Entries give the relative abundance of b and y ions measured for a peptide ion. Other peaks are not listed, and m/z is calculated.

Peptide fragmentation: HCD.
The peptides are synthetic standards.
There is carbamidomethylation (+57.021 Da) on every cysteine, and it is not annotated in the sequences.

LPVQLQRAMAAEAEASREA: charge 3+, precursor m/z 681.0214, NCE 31
<peaks>
211.144/34.38 = b2+
310.213/12.50 = b3+
438.271/28.12 = b4+
551.355/6.25 = b5+
679.414/3.12 = b6+
681.825/67.19 = y13++
745.854/84.38 = y14++
802.396/100.00 = y15++
866.426/98.44 = y16++
915.960/53.12 = y17++
964.486/14.06 = y18++
</peaks>

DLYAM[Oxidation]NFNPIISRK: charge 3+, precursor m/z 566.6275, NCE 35
<peaks>
147.113/6.00 = y1+
229.118/36.01 = b2+
252.169/1.00 = y4++
303.214/3.00 = y2+
357.237/22.00 = y6++
390.246/28.00 = y3+
392.182/10.00 = b3+
414.259/5.00 = y7++
463.219/3.00 = b4+
487.793/2.00 = y8++
503.330/62.01 = y4+
544.814/8.00 = y9++
610.254/2.00 = b5+
616.414/13.00 = y5+
618.332/18.99 = y10++
653.850/29.00 = y11++
713.467/100.00 = y6+
724.297/1.00 = b6+
735.382/22.00 = y12++
827.510/38.99 = y7+
871.365/2.00 = b7+
974.578/12.00 = y8+
1088.621/14.00 = y9+
1235.656/2.00 = y10+
</peaks>

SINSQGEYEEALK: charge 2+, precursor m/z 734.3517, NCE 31
<peaks>
147.113/18.99 = y1+
201.123/49.00 = b2+
260.197/10.00 = y2+
315.166/23.00 = b3+
331.234/15.00 = y3+
376.695/2.00 = y6++
402.198/11.00 = b4+
460.277/17.00 = y4+
530.257/3.00 = b5+
533.756/3.00 = y9++
589.319/13.00 = y5+
634.294/3.00 = y11++
752.383/27.00 = y6+
881.425/13.00 = y7+
938.447/100.00 = y8+
1066.505/21.00 = y9+
1153.537/38.99 = y10+
1267.580/42.99 = y11+
</peaks>

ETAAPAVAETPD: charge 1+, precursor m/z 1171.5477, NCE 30
<peaks>
231.098/75.49 = y2+
302.135/49.05 = b3+
373.172/60.40 = b4+
470.225/20.75 = b5+
541.262/54.74 = b6+
640.330/100.00 = b7+
711.367/47.17 = b8+
799.383/54.74 = y8+
840.410/26.42 = b9+
941.457/26.42 = y10+
</peaks>

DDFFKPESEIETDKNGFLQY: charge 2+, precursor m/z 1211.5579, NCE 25
<peaks>
378.130/100.00 = b3+
525.198/42.85 = b4+
869.452/28.56 = y7+
949.463/28.56 = y16++
1056.992/28.56 = b18++
1096.531/42.85 = y18++
1121.021/57.13 = b19++
1154.044/28.56 = y19++
</peaks>

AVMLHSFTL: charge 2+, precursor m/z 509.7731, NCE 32
<peaks>
132.102/99.02 = y1+
171.113/100.00 = b2+
233.150/73.00 = y2+
302.153/21.00 = b3+
320.168/5.00 = b6++
415.237/5.00 = b4+
467.250/10.00 = y4+
552.296/29.00 = b5+
604.309/62.01 = y5+
639.328/33.01 = b6+
786.397/28.00 = b7+
848.433/97.02 = y7+
887.444/24.00 = b8+
947.502/7.00 = y8+
</peaks>